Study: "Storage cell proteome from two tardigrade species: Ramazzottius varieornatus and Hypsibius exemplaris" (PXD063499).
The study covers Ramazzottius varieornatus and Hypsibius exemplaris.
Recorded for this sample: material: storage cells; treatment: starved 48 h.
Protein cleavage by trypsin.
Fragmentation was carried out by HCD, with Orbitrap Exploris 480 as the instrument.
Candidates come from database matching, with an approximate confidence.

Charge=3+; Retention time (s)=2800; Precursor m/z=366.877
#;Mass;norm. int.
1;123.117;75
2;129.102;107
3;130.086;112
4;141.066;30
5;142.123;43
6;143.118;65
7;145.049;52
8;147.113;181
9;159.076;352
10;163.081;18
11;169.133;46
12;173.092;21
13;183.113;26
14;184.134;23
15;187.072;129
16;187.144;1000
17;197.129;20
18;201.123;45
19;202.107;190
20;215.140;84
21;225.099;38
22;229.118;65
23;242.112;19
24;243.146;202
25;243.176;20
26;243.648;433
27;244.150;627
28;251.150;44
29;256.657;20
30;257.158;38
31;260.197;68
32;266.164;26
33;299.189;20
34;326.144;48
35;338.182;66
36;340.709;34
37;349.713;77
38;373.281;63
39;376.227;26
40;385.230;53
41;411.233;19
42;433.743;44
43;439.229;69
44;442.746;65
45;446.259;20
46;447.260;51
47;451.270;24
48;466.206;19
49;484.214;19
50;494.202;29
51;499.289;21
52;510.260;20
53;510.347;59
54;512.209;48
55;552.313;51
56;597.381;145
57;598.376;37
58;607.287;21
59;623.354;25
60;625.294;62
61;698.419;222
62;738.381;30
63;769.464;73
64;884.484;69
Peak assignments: 147.113 y(1)+ +K; 260.197 y(2)+ +L; 373.281 y(3)+ +L; 187.144 y(3)++; 299.189 y(5)++ +SH; 698.419 y(6)+ +T; 349.713 y(6)++; 769.464 y(7)+ +A; 385.230 y(7)++; 257.158 y(7)+++; 884.484 y(8)+ +D; 442.746 y(8)++; 499.289 y(9)++ +L; 215.140 b(2)+ +TL; 129.102 y(1)-H2O+; 130.086 y(1)-NH3+; 340.709 y(6)-H2O++; 376.227 y(7)-H2O++; 433.743 y(8)-H2O++; 197.129 b(2)-H2O+; 159.076 internal DA-CO; 173.092 internal AT; 187.072 internal DA; 201.123 internal LD-CO; 225.099 internal SH; 229.118 internal LD; 251.150 internal HL; 326.144 internal TSH; 338.182 internal SHL; 439.229 internal TSHL; 451.270 internal SHLL
Peptide: TLDATSHLLK [0.99]
Mods: none
Molecular formula: C48H83N13O16
Calculated mass: 1097.6081 Da
Matched intensity: 56%
Source protein: Dolichyl-diphosphooligosaccharide--protein glycosyltransferase subunit 1 (RvY_05214-1, A0A1D1V443)
Residues: 38-47
Protein's organism: Ramazzottius varieornatus
Order not fixed by the main ion series: S6-H7